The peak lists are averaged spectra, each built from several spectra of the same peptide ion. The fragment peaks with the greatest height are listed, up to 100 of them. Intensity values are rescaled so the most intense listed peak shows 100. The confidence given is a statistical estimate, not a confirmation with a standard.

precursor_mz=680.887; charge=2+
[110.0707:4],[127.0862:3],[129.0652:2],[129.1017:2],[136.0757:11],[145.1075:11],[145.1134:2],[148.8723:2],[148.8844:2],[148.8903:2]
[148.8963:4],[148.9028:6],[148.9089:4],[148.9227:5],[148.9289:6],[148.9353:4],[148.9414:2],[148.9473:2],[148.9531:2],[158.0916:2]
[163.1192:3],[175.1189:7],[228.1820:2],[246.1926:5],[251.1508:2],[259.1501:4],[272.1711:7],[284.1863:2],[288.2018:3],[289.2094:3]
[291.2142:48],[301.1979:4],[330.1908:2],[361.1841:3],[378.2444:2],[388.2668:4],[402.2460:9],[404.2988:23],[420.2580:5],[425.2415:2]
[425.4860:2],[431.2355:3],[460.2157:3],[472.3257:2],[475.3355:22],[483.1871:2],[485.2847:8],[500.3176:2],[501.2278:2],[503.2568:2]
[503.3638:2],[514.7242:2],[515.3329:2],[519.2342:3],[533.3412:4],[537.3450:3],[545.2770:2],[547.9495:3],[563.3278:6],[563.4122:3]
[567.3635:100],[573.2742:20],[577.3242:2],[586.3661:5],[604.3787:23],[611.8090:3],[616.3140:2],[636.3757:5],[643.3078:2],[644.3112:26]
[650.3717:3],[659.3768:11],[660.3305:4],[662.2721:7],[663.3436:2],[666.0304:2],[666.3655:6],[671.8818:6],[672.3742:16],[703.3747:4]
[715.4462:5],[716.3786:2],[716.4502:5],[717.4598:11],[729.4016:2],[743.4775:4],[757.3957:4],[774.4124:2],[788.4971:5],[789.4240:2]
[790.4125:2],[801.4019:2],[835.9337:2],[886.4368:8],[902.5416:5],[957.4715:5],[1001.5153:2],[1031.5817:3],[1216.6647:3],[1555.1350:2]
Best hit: (+144.10)-NAENAIEALK(+144.10) - 99%
Monoisotopic mass: 1359.7602 Da
Share of listed intensity explained: 41%
Cleavages seen: 9 of 9
Order not fixed by the main ion series: none
Annotated peaks: tag ion = 145.1075 | b1 = 259.1501 | y1 = 291.2142 | b2 = 330.1908 | y2 = 404.2988 | a3 = 431.2355 | y3 = 475.3355 | a4 = 545.2770 | b4 = 573.2742 | y4-H2O = 586.3661 | y4 = 604.3787 | a5 = 616.3140 | b5 = 644.3112 | parent-H2O²⁺ = 671.8818 | parent-NH3²⁺ = 672.3742 | y5 = 717.4598 | a6 = 729.4016 | b6 = 757.3957 | y6 = 788.4971 | b7 = 886.4368 | y7 = 902.5416 | b8 = 957.4715 | y8 = 1031.5817

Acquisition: organism=Plasmodium falciparum. Fragmentation | HCD.